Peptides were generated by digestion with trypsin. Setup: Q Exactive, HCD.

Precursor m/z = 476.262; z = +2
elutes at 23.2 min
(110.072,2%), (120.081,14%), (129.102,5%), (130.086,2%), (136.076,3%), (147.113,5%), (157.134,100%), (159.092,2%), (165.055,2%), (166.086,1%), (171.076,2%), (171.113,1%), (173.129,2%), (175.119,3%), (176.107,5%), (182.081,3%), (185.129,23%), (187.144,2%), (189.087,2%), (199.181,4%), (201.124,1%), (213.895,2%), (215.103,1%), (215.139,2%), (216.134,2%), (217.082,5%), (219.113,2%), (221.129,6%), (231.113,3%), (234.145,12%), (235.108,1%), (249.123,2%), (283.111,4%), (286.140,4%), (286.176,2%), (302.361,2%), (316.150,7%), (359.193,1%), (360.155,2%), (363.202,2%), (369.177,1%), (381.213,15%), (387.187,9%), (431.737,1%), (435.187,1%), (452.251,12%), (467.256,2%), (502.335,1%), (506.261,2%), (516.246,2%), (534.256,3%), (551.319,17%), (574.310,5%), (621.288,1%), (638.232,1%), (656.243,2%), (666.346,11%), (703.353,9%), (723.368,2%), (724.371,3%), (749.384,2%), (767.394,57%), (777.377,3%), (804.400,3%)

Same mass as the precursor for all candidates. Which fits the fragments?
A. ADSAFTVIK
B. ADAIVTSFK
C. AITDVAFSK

(C)

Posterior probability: 99%
Peak assignments: 147.113 y1 +K, 234.145 y2 +S, 381.213 y3 +F, 452.251 y4 +A, 551.319 y5 +V, 666.346 y6 +D, 767.394 y7 +T, 185.129 b2 +AI, 286.176 b3 +T, 129.102 y1-H2O, 130.086 y1-NH3, 216.134 y2-H2O, 363.202 y3-H2O, 749.384 y7-H2O, 431.737 y8-H2O++, 157.134 a2, 467.256 p-H2O++, 171.113 internal VA, 187.144 internal IT-CO, 189.087 internal TD-CO, 215.103 internal DV, 215.139 internal IT, 217.082 internal TD, 219.113 internal AF, 235.108 internal FS, 286.140 internal DVA, 316.150 internal TDV, 387.187 internal TDVA, 120.081 imm F